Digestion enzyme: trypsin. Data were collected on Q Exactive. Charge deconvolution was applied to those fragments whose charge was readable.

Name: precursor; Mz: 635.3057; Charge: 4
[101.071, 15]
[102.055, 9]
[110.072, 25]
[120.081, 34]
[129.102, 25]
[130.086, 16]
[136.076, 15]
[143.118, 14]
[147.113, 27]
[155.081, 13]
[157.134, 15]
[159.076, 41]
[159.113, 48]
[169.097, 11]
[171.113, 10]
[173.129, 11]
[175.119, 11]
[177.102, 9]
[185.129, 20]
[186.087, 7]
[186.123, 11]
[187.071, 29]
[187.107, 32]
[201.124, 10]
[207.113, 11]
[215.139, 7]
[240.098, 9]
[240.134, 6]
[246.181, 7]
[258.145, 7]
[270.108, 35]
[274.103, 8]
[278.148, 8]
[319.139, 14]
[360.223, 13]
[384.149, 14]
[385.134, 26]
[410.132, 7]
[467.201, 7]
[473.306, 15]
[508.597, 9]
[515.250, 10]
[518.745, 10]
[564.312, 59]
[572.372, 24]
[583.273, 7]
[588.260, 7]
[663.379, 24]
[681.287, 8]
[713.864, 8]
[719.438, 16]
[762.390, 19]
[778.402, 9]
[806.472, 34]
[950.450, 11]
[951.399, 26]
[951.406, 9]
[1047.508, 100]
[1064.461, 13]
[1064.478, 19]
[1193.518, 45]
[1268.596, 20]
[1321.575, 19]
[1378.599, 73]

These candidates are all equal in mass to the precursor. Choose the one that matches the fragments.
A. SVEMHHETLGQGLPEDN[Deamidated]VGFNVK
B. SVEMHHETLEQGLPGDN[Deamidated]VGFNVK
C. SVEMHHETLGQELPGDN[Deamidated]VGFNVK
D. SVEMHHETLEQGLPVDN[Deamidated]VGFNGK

Best fit: B
Matching the b and y ions to the spectrum gives 9 for A, 14 for B, 12 for C and 9 for D.

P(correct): 0.98
Peak annotations: 1047.508 (y10) | 1378.599 (b12) | 564.312 (y5) | 159.113 (a2) | 1193.518 (b10) | 270.108 (internal PGD) | 120.081 (immonium F) | 187.107 (b2) | 147.113 (y1) | 951.399 (b8) | 385.134 (internal PGDN[Deamidated]) | 110.072 (immonium H) | 129.102 (y1-H2O) | 663.379 (y6) | 1064.478 (b9) | 1321.575 (b11) | 130.086 (y1-NH3) | 101.071 (immonium Q) | 143.118 (internal GL-CO) | 319.139 (internal GFN) | 155.081 (internal PG) | 360.223 (y3) | 950.450 (y9) | 169.097 (b2-H2O) | 171.113 (internal GL) | 515.250 (y10-H2O^2) | 778.402 (y7) | 102.055 (immonium E) | 681.287 (b12-NH3^2) | 467.201 (b8-H2O^2) | 588.260 (b10-H2O^2) | 215.139 (internal TL) | 246.181 (y2) | 186.087 (internal QG)